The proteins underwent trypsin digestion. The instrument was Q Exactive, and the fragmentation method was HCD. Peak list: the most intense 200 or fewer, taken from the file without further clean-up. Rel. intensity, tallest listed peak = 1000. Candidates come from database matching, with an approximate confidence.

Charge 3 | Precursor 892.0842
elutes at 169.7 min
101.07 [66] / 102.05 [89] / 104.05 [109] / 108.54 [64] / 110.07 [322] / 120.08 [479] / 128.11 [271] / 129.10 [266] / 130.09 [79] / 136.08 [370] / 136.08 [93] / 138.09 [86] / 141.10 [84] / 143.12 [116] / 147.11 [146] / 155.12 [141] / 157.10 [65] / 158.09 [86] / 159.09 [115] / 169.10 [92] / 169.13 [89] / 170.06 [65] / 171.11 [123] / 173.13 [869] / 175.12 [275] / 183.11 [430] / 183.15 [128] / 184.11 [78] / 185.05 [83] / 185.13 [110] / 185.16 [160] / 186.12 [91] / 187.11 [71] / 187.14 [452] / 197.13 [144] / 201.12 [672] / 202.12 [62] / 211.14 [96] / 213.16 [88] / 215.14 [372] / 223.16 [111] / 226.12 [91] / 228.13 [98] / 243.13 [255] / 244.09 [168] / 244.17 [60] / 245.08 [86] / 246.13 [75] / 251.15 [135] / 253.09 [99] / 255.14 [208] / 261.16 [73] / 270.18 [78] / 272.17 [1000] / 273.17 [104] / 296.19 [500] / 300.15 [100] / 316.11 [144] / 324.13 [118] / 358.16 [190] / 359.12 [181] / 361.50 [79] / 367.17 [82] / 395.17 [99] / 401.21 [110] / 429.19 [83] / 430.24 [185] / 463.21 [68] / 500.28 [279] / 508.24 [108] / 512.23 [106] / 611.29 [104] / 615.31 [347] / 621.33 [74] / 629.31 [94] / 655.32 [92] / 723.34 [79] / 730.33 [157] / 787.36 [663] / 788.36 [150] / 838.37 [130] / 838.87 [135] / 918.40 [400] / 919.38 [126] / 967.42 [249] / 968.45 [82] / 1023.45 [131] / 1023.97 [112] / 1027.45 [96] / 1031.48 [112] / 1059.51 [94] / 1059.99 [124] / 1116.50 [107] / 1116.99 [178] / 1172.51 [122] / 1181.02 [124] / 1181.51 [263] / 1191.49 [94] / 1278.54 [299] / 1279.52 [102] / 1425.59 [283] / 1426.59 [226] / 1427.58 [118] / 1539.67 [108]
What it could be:
- VTIEDAIAADHLFSC[+57.0215]LMGDDVEPR, near certain, 99%
Mods: carbamidomethylation on C15
Elemental formula: C114H180N30O40S2
Theoretical neutral mass: 2673.2415 Da
Precursor mass error: -4.0 ppm
Bond coverage: 17 of 23
Observed mass: 2673.231 Da
Order not shown by the fragments: V1-T2, D5-A6, I7-D10, H11-L12
Peak labels: y(2) = 272.17 | a(2) = 173.13 | b(2) = 201.12 | y(7) = 787.36 | b(3)-H2O = 296.19 | immonium F = 120.08 | internal-TI-CO = 187.14 | b(2)-H2O = 183.11 | y(8) = 918.40 | internal-TI = 215.14 | y(5) = 615.31 | immonium H = 110.07 | y(11) = 1278.54 | y(12) = 1425.59 | y(4) = 500.28 | y(1) = 175.12 | internal-IE = 243.13 | y(12) isotope = 1426.59 | y(2)-NH3 = 255.14 | internal-IED = 358.16 | y(20)++ isotope = 1116.99 | y(6) = 730.33 | y(7) isotope = 788.36 | internal-EDA = 316.11 | internal-TI-H2O = 197.13 | internal-HL = 251.15 | y(14)++ isotope = 838.87 | y(14)++ = 838.37 | y(21)++ = 1181.02 | y(21)-NH3++ = 1172.51 | internal-ADH = 324.13 | y(9) = 1031.48 | internal-HL-CO = 223.16 | y(3) = 401.21 | internal-AI = 185.13 | immonium M = 104.05 | y(20)++ = 1116.50 | y(2) isotope = 273.17 | b(6)-H2O = 611.29 | internal-DAI = 300.15 | internal-DH = 253.09 | internal-AADH = 395.17 | b(6) = 629.31 | y(10) = 1191.49 | immonium E = 102.05 | internal-ED = 245.08 | y(1)-NH3 = 158.09 | internal-IEDA = 429.19 | b(2)-H2O isotope = 184.11 | internal-LF = 261.16 | b(2) isotope = 202.12